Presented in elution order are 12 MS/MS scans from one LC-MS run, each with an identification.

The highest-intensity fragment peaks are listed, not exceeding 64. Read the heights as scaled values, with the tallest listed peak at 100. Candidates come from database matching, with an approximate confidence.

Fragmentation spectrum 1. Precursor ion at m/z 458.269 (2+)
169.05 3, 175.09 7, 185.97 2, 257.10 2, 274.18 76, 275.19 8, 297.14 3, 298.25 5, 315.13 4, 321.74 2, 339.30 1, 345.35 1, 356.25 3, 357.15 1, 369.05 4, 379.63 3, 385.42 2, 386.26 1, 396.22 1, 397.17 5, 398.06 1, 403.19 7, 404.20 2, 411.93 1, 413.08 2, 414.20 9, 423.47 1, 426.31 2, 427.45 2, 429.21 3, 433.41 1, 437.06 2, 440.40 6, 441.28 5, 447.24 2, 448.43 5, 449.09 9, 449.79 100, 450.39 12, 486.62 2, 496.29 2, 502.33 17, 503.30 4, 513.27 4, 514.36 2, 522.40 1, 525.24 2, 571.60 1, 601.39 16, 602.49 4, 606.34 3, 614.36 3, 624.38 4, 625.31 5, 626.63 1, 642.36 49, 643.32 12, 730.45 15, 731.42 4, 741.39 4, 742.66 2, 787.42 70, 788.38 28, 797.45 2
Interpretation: KGEVVEVR 99%
Backbone bonds with an ion: 7 of 7; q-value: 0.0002
Assigned peaks: {"b2-NH3": 169.05, "y1": 175.09, "y2": 274.18, "b3-H2O": 297.14, "b3-NH3": 298.25, "b3": 315.13, "b4-NH3": 397.17, "b4-NH3 M+1": 398.06, "y3": 403.19, "y3 M+1": 404.20, "b4": 414.20, "p-H2O++": 449.09, "b5-NH3": 496.29, "y4": 502.33, "y4 M+1": 503.30, "b5": 513.27, "y5": 601.39, "y5 M+1": 602.49, "a6": 614.36, "b6-H2O": 624.38, "b6-NH3": 625.31, "b6": 642.36, "b6 M+1": 643.32, "y6": 730.45, "y6 M+1": 731.42, "b7": 741.39, "y7": 787.42, "y7 M+1": 788.38}

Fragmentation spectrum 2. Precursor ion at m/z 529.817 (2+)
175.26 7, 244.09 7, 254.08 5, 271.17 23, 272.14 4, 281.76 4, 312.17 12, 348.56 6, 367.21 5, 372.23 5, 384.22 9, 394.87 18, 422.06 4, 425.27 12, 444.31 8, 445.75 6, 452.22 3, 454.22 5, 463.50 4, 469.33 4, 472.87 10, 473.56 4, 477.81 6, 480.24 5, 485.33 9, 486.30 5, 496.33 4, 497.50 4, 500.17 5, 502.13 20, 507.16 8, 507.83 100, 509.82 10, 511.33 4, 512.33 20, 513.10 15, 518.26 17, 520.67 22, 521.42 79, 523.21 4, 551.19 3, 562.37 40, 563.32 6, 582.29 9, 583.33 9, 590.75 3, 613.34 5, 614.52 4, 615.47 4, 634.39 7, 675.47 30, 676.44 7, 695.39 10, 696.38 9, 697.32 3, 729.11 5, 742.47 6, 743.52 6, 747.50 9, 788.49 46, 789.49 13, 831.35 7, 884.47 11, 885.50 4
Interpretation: NGVLLHIHR 99%
Backbone bonds with an ion: 8 of 8; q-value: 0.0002; Protein's organism: Acidithiobacillus caldus
Assigned peaks: {"y1": 175.26, "b3-NH3": 254.08, "b3": 271.17, "y4++": 281.76, "y2": 312.17, "b4-NH3": 367.21, "b4": 384.22, "y6++": 394.87, "y3": 425.27, "y7++": 444.31, "a5": 469.33, "y8++": 472.87, "b5-NH3": 480.24, "p-H2O++": 520.67, "y4": 562.37, "y4 M+1": 563.32, "b6": 634.39, "y5": 675.47, "y5 M+1": 676.44, "b7": 747.50, "y6": 788.49, "y6 M+1": 789.49, "b8": 884.47, "b8 M+1": 885.50}

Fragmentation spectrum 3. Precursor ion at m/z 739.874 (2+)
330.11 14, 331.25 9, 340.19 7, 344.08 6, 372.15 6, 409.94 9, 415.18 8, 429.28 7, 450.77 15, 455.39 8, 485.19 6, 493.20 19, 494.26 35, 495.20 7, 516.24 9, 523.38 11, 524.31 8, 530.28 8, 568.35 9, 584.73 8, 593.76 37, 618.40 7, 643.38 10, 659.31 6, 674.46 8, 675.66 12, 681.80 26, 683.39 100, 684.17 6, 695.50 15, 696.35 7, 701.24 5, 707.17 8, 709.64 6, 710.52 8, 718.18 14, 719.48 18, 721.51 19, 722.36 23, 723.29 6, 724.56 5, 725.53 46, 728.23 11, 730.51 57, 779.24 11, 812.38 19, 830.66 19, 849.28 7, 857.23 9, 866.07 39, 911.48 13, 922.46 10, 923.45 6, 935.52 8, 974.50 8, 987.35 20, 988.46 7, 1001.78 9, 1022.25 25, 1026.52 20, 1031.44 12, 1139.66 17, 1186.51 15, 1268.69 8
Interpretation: IPELDVEYQSASK 99%
Backbone bonds with an ion: 6 of 12; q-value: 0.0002; Protein's organism: Acidithiobacillus caldus
Assigned peaks: {"b3": 340.19, "b5": 568.35, "y6": 683.39, "p-H2O++": 730.51, "y7": 812.38, "y8": 911.48, "y9": 1026.52, "y10": 1139.66, "y11": 1268.69}

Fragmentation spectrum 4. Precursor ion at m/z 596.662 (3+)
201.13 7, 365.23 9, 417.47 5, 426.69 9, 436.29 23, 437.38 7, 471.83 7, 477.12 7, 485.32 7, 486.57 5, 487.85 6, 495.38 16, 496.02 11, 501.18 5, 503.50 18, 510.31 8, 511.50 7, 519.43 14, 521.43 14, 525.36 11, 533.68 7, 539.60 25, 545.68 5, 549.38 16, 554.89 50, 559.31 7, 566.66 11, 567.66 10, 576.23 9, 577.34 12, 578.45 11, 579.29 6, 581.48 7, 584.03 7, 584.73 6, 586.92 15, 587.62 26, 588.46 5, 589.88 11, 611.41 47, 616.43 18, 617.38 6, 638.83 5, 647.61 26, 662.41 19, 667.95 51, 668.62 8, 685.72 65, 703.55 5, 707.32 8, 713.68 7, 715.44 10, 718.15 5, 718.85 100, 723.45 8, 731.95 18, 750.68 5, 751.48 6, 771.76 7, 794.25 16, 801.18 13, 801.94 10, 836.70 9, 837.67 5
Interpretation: EPVGALIASVQPHEAAAK 99%
Backbone bonds with an ion: 8 of 17; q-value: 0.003; Protein's organism: Acidithiobacillus caldus
Assigned peaks: {"y2-NH3": 201.13, "b4-H2O": 365.23, "b5-H2O": 436.29, "b5-H2O M+1": 437.38, "y10++": 519.43, "y16+++": 521.43, "b6-H2O": 549.38, "y11++": 554.89, "y12++": 611.41, "b7-H2O": 662.41, "y13++": 667.95, "y14++": 703.55, "y7": 723.45, "y15++": 731.95, "b8": 751.48}

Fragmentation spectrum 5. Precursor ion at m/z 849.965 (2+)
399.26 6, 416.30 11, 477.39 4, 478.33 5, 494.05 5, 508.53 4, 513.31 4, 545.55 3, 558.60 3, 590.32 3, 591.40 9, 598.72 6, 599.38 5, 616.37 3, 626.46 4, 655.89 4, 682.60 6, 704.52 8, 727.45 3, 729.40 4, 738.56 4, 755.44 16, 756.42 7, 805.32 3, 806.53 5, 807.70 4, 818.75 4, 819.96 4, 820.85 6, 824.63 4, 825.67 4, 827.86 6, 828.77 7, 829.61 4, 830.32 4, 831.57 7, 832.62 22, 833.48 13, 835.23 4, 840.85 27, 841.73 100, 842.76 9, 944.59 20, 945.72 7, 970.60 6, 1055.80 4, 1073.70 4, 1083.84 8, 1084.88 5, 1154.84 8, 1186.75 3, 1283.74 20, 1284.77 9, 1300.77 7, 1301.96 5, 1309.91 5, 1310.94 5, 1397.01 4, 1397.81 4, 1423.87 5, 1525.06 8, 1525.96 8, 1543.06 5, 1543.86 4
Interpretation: RLENLESQIAELQR 99%
Backbone bonds with an ion: 7 of 13; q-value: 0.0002; Protein's organism: Acidithiobacillus caldus
Assigned peaks: {"y3": 416.30, "b4": 513.31, "y5-NH3": 599.38, "y5": 616.37, "b5": 626.46, "a6": 727.45, "y6": 729.40, "b6-NH3": 738.56, "b6": 755.44, "b6 M+1": 756.42, "b7-H2O": 824.63, "p-H2O++": 840.85, "y8": 944.59, "y8 M+1": 945.72, "b8": 970.60, "y9": 1073.70, "b9": 1083.84, "b9 M+1": 1084.88, "y10": 1186.75, "b11": 1283.74, "b11 M+1": 1284.77, "y11": 1300.77, "y11 M+1": 1301.96}

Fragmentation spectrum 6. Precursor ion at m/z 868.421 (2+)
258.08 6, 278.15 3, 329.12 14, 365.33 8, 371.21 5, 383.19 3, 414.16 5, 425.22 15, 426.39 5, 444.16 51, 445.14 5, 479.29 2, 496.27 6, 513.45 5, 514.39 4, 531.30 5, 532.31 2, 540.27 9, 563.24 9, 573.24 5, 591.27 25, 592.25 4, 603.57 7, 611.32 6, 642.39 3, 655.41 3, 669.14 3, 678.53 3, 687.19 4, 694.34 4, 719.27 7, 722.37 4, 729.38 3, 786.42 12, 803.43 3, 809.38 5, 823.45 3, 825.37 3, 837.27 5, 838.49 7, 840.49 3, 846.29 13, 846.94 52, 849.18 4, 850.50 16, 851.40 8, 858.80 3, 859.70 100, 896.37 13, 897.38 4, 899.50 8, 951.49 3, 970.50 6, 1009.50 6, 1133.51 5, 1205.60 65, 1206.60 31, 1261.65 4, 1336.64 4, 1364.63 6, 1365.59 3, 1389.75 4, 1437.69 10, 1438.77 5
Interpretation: QAVTMPVLSDTMETGR 90%
Backbone bonds with an ion: 7 of 15; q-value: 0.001; Protein's organism: Acidithiobacillus caldus
Assigned peaks: {"b4-NH3": 383.19, "y4-H2O": 444.16, "b5": 531.30, "b6-NH3": 611.32, "y6": 694.34, "y7": 809.38, "b8-NH3": 823.45, "b8": 840.49, "p-H2O++": 859.70, "y8": 896.37, "y8 M+1": 897.38, "a9": 899.50, "y9": 1009.50, "y11": 1205.60, "y11 M+1": 1206.60, "y12": 1336.64, "y13": 1437.69, "y13 M+1": 1438.77}

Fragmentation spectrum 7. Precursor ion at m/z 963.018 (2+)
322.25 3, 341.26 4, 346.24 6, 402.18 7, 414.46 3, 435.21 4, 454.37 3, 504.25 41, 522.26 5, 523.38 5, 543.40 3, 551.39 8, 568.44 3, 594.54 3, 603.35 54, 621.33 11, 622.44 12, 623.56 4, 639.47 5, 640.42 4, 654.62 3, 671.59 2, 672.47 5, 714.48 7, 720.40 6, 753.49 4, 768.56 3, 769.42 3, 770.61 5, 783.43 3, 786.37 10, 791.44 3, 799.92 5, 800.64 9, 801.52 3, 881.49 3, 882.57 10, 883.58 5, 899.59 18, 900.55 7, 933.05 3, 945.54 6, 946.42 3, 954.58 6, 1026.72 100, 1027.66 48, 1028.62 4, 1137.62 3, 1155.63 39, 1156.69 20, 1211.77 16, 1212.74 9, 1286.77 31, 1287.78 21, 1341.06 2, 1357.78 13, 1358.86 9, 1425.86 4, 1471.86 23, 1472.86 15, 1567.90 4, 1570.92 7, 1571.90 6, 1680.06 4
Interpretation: IGAIVNAMEPEQELALAR 99%
Backbone bonds with an ion: 10 of 17; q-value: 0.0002; Protein's organism: Acidithiobacillus caldus
Assigned peaks: {"y3-H2O": 341.26, "b5": 454.37, "y5": 543.40, "b6-NH3": 551.39, "b6": 568.44, "b7-NH3": 622.44, "b7-NH3 M+1": 623.56, "b7": 639.47, "y6": 672.47, "b8-NH3": 753.49, "b8": 770.61, "y14++": 786.37, "y7": 800.64, "y7 M+1": 801.52, "b9-H2O": 881.49, "b9-NH3": 882.57, "b9-NH3 M+1": 883.58, "b9": 899.59, "b9 M+1": 900.55, "y9": 1026.72, "y9 M+1": 1027.66, "y10-H2O": 1137.62, "y10": 1155.63, "y10 M+1": 1156.69, "y11": 1286.77, "y11 M+1": 1287.78, "y12": 1357.78, "y12 M+1": 1358.86, "y13": 1471.86, "y13 M+1": 1472.86, "y14": 1570.92, "y14 M+1": 1571.90, "b16": 1680.06}

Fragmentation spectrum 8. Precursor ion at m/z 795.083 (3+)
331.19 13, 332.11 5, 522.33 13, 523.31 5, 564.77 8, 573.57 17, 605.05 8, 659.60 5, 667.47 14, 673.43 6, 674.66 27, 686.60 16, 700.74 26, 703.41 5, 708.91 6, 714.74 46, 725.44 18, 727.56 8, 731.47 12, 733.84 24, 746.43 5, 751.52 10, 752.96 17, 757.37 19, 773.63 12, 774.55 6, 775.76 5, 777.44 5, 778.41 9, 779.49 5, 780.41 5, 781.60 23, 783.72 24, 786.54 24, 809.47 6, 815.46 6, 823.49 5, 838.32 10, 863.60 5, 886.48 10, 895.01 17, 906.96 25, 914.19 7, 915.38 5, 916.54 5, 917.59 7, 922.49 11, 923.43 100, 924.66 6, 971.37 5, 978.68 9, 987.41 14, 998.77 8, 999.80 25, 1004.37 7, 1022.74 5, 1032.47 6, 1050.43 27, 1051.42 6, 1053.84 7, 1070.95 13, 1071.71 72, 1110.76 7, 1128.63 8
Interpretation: QNPAQGPLEDRENALLDYVLK 90%
Backbone bonds with an ion: 7 of 20; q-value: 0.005
Assigned peaks: {"y4": 522.33, "y4 M+1": 523.31, "y11++": 667.47, "y19+++": 714.74, "a8": 778.41, "y7": 863.60, "y16++": 923.43, "y17++": 987.41, "y18++": 1022.74, "b10-H2O": 1032.47, "b10": 1050.43, "b10 M+1": 1051.42, "y19++": 1070.95}

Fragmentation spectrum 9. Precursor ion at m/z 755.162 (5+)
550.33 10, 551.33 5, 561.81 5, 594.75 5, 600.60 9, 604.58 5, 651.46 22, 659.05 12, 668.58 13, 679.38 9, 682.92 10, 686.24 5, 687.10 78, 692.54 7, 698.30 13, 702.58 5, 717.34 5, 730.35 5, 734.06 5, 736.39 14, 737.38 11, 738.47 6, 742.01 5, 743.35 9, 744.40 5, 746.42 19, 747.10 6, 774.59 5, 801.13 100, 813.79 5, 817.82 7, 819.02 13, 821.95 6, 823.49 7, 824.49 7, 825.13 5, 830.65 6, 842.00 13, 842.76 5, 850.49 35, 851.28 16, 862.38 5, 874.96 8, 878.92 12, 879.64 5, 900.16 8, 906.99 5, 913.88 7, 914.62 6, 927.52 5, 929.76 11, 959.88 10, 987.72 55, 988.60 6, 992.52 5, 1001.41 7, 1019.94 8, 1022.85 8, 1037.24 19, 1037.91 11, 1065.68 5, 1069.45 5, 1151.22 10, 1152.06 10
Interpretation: LFLMAGDQKVEHLNDDFVGGNVASDDADPEHLFR 90%
Backbone bonds with an ion: 7 of 33; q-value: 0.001
Assigned peaks: {"y9++": 550.33, "y17+++": 600.60, "y11++": 651.46, "y12++": 687.10, "b7-H2O": 730.35, "y13++": 736.39, "b22+++": 801.13, "y16++": 850.49, "y17++": 900.16, "b17++": 987.72, "b18++": 1037.24, "b19++": 1065.68, "b21++": 1151.22}

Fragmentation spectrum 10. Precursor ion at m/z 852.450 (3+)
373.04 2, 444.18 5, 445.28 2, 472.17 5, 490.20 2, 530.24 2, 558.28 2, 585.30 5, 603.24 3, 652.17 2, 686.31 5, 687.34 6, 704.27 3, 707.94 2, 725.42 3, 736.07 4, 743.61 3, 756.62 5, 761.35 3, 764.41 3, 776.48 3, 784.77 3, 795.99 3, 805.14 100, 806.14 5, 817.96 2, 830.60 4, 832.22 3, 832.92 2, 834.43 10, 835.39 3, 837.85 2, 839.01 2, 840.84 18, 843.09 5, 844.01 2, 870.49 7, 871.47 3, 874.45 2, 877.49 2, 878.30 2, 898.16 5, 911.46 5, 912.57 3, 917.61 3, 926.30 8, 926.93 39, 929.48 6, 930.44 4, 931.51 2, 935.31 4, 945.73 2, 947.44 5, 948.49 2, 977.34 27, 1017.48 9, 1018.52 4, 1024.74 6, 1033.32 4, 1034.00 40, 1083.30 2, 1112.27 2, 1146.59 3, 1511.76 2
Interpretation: EGFGVLTGSVPPGVDEHIYAELLR 90%
Backbone bonds with an ion: 8 of 23; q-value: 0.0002
Assigned peaks: {"b5": 490.20, "b6-H2O": 585.30, "b6": 603.24, "b7-H2O": 686.31, "b7": 704.27, "y13++": 756.62, "b8": 761.35, "y6": 764.41, "y14++": 805.14, "y7": 877.49, "y16++": 898.16, "y17++": 926.93, "b10-H2O": 929.48, "b10-H2O M+1": 930.44, "b10": 947.44, "b10 M+1": 948.49, "y18++": 977.34, "y19++": 1034.00, "y13": 1511.76}

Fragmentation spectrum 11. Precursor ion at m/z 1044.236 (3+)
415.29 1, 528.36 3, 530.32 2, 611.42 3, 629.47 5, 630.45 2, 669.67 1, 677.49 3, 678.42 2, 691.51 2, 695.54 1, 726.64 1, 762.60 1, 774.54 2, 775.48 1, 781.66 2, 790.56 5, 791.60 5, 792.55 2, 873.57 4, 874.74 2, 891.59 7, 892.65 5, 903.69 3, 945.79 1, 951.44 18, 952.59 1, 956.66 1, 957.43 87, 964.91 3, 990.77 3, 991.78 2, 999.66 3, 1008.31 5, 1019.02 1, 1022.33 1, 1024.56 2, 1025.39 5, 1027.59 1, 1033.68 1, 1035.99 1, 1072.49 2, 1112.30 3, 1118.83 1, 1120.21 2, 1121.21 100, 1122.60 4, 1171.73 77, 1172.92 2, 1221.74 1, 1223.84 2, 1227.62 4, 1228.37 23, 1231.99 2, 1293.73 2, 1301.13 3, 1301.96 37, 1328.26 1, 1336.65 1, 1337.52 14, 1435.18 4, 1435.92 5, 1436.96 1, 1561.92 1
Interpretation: YVPVAFLTPQSPAEAAAWLQSPHPLQALK 90%
Backbone bonds with an ion: 10 of 28; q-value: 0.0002
Assigned peaks: {"b5": 530.32, "y17+++": 611.42, "b6": 677.49, "b7": 790.56, "b8-H2O": 873.57, "b8-H2O M+1": 874.74, "b8": 891.59, "y8": 903.69, "y18++": 964.91, "y9": 990.77, "y9 M+1": 991.78, "y19++": 1008.31, "y23++": 1227.62, "y27++": 1435.18}

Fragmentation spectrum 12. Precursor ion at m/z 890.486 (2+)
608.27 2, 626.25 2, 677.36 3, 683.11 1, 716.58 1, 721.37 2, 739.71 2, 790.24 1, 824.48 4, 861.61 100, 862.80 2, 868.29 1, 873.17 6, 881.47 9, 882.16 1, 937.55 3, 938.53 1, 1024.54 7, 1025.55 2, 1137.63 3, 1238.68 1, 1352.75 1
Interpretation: QGLENTLSLFFQALAK 90%
Backbone bonds with an ion: 5 of 15; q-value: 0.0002; Protein's organism: Acidithiobacillus caldus
Assigned peaks: {"b6-NH3": 626.25, "y6": 677.36, "y7": 824.48, "p-H2O++": 881.47, "y8": 937.55, "y9": 1024.54, "y9 M+1": 1025.55, "y10": 1137.63}

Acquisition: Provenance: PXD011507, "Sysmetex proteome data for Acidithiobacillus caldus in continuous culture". organism=Acidithiobacillus caldus. Experimental condition: strain: DSM 8584; genome: GCF_000175575.2; setting: axenic continuous culture, 38 °C; medium: Mackintosh basal salt medium with 5 mM potassium tetrathionate, pH 2.0. Enzyme used for proteolysis: trypsin. For these measurements the instrument was LTQ Orbitrap Elite and fragmentation was done by CID. MS2 resolution: low (0.5 m/z tolerance).